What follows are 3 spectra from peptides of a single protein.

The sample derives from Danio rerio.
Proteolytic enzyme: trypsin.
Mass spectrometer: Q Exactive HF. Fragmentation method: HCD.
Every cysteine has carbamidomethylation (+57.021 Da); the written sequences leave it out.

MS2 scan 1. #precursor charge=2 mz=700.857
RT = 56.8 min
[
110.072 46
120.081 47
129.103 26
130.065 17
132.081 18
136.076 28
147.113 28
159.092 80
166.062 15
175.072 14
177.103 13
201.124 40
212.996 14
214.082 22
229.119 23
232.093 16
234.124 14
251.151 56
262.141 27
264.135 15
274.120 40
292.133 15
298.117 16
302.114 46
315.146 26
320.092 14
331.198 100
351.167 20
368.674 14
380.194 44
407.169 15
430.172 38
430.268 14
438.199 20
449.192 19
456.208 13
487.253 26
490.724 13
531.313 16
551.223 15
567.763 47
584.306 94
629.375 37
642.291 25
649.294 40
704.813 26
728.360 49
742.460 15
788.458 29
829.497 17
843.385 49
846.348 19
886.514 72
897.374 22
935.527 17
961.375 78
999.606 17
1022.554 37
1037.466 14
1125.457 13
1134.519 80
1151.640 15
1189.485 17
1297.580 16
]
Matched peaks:
immonium F	120.081
y1-18	129.103
y1	147.113
b2	175.072
b3-18	214.082
b3	232.093
y3	331.198
y4	430.268
y5	531.313
y8	788.458
y9	935.527
y10	1022.554
First choice: SSGFSFSAVTVPSK
Match probability: 0.99

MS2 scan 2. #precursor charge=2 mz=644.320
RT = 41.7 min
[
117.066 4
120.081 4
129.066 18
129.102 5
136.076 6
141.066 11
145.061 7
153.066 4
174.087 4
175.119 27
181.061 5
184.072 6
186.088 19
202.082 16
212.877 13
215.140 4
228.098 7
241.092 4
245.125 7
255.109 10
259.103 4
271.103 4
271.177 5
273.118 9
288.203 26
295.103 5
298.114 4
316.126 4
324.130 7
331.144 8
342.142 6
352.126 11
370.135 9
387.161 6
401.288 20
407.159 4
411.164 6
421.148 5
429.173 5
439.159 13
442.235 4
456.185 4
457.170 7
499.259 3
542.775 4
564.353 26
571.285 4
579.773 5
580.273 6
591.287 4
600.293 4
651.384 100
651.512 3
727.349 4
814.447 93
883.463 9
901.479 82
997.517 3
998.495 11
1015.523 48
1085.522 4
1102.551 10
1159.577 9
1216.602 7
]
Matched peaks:
internal-GS-28	117.066
b2	129.066
immonium Y	136.076
internal-GS	145.061
internal-SN-28	174.087
y1	175.119
internal-SN-18	184.072
b3	186.088
internal-SN	202.082
internal-GSN-18	241.092
a4	245.125
b4-18	255.109
internal-GSN	259.103
y2-17	271.177
b4	273.118
y2	288.203
internal-GGSN	316.126
b5-17	370.135
b5	387.161
y3	401.288
y7-18^2	442.235
b6-18	456.185
b6-17	457.170
y8-18^2	499.259
y9-18^2	542.775
y4	564.353
y10-18^2	571.285
y11-17^2	600.293
y5	651.384
y6	814.447
y7-18	883.463
y7	901.479
y8-18	997.517
y8-17	998.495
y8	1015.523
y9-17	1085.522
y9	1102.551
y10	1159.577
y11	1216.602
First choice: AGGSNSYSYILR
Match probability: 0.99

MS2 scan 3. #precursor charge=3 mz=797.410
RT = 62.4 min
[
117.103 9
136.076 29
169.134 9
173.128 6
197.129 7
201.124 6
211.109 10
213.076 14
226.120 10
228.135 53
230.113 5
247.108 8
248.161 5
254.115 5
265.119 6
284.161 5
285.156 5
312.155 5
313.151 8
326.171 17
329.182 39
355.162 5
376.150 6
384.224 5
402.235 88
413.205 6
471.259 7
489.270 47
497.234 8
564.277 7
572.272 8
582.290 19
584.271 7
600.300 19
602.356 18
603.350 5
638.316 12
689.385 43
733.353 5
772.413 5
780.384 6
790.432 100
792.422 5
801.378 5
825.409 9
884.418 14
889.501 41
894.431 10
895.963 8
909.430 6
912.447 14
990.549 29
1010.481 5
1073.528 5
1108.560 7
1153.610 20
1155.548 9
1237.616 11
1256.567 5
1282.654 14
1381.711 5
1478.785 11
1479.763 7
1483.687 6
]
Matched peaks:
immonium Y	136.076
internal-PV-28	169.134
internal-TV-28	173.128
internal-PV	197.129
internal-TV	201.124
b2-17	211.109
internal-PQ	226.120
b2	228.135
internal-QT	230.113
internal-YT-18	247.108
y2	248.161
internal-YT	265.119
internal-SPV	284.161
b3-17	312.155
internal-SPQ	313.151
internal-PVE	326.171
b3	329.182
y4-18	384.224
y4	402.235
internal-SPVE	413.205
y5-18	471.259
y5	489.270
internal-PSSPQ	497.234
b6-18	582.290
internal-PSSPQS	584.271
b6	600.300
y6	602.356
internal-PQSPVE	638.316
y7	689.385
y8	790.432
b8	825.409
y9	889.501
b9-18	894.431
y17^2	895.963
b9	912.447
y10	990.549
y21-17^2	1073.528
b11	1108.560
y11	1153.610
b12	1237.616
y12	1282.654
y13	1381.711
y14	1478.785
First choice: VQTPSSPQSPVEYTVTSLSPGTK
Match probability: 0.99

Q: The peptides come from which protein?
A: protein-tyrosine-phosphatase (ptprh, A0A8M6YYB8).

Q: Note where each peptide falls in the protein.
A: AGGSNSYSYILR (44-55), VQTPSSPQSPVEYTVTSLSPGTK (230-252), SSGFSFSAVTVPSK (266-279).

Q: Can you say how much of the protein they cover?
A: Coverage: 49 of 1068 residues, 5%.